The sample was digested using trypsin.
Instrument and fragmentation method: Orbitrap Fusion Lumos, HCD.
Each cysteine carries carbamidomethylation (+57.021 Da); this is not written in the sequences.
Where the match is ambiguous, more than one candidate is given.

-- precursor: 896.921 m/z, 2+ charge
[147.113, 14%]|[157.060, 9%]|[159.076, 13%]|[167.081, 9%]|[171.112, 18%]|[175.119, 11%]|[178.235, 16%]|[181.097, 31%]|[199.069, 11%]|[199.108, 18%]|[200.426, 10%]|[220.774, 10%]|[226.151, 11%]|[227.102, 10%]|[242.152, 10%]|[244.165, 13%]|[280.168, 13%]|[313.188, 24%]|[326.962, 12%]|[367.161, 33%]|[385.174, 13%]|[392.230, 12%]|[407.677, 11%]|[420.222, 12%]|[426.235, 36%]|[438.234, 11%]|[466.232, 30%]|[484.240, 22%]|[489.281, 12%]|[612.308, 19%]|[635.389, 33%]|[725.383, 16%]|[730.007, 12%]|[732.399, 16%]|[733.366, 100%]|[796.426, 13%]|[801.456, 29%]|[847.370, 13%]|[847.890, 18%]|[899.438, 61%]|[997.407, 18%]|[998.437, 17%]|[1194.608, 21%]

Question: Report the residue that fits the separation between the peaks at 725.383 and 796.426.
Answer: Peak-to-peak difference 71.043; matches alanine (A), residue mass 71.037.

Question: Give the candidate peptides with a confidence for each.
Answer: {"ADPTVQLAPS(+79.97)PPKS(+79.97)PK": 0.99}

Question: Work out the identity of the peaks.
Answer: 147.113 -> y1, 159.076 -> a2, 171.112 -> int(PT-CO), 181.097 -> int(PT-H2O), 199.108 -> int(PT), 242.152 -> int(QL), 244.165 -> y2, 313.188 -> y3-H3PO4, 367.161 -> b4-H2O, 385.174 -> b4, 426.235 -> int(PTVQ), 466.232 -> b5-H2O, 484.240 -> b5, 635.389 -> y6-H3PO4, 725.383 -> b7, 733.366 -> y6, 796.426 -> b8, 899.438 -> y8-H3PO4, 997.407 -> y8

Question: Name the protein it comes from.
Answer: Protein piccolo (Pclo, Q9QYX7), residues 3536 to 3551.

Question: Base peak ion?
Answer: m/z 733.366 is assigned as y6, that is, the last 6 residues (PPKSPK), charge 1+.